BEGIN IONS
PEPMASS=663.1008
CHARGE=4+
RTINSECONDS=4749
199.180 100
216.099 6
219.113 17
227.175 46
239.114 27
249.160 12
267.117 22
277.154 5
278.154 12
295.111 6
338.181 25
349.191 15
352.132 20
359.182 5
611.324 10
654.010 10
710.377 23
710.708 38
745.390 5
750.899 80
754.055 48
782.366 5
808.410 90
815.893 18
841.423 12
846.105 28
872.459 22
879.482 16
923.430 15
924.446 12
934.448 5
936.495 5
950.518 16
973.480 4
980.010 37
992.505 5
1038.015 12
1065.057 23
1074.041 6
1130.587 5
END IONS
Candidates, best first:
1) ILYMGLSQKDPLLSRPEMVEAMK: 0.99
PTMs: none
Precursor error: +0.0 ppm
Intensity explained: 75%
Cleavages seen: 12 of 22
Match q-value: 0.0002
Protein: Extracellular solute-binding protein, family 5 (Pden_1248, A1B1F9)
Protein positions: 293-315
Species: Paracoccus denitrificans
Order not shown by the fragments: G5-L6, P11-R15, P16-E20, M22-K23
Ions assigned: {"a2": 199.18, "int SQ": 216.10, "b2": 227.18, "int LY-CO": 249.16, "int YM-CO": 267.12, "int LY": 277.15, "y2": 278.15, "int YM": 295.11, "y3": 349.19, "int YMG": 352.13, "y19^3": 710.38, "y19^3 M+1": 710.71, "y13^2": 750.90, "y20^3": 754.06, "y14^2": 808.41, "y22^3": 846.11, "y15^2": 872.46, "y8": 934.45, "y16^2": 936.50, "y17^2": 980.01, "y19^2": 1065.06, "y20^2": 1130.59}

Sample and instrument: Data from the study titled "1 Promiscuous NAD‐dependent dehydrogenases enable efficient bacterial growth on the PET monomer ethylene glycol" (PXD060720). Taxonomy: Paracoccus denitrificans SD1. The sample: material: cells. Protein digestion was performed with trypsin. Setup: Orbitrap Exploris 480, HCD.